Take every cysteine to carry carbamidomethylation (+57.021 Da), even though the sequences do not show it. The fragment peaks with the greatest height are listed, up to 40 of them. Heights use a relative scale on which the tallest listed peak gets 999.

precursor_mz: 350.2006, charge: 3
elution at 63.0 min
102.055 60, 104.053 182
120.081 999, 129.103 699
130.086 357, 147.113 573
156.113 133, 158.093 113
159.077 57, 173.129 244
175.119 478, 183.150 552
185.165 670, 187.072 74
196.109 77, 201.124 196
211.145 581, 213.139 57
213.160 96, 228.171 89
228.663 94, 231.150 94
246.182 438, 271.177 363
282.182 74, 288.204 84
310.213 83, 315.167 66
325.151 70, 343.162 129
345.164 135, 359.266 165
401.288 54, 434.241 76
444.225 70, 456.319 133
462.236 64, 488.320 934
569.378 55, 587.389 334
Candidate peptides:
1) MKGEFPLVK | 99%
Mods: none
Elemental formula: C49H81N11O12S
Mass error: +1.2 ppm
Share of listed intensity explained: 41%
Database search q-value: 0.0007
Protein's organism: Fusobacterium nucleatum
Interpreted peaks: [(102.055, "immonium E"), (104.053, "immonium M"), (120.081, "immonium F"), (129.103, "y(1)-H2O"), (130.086, "y(1)-NH3"), (147.113, "y(1)"), (228.171, "y(2)-H2O"), (228.663, "y(4)^2"), (246.182, "y(2)"), (310.213, "int PLV"), (315.167, "int KGE"), (359.266, "y(3)"), (456.319, "y(4)"), (462.236, "int KGEF")]

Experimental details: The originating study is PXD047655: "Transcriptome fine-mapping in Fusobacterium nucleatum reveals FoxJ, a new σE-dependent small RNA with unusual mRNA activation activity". Species sampled: Fusobacterium nucleatum subsp. nucleatum ATCC 23726. Recorded for this sample: strain: ATCC 23726; material: cells; genome: NZ_CP028109.1. Proteolysis was carried out with trypsin. Fragmentation was carried out by HCD, with Orbitrap Fusion as the instrument.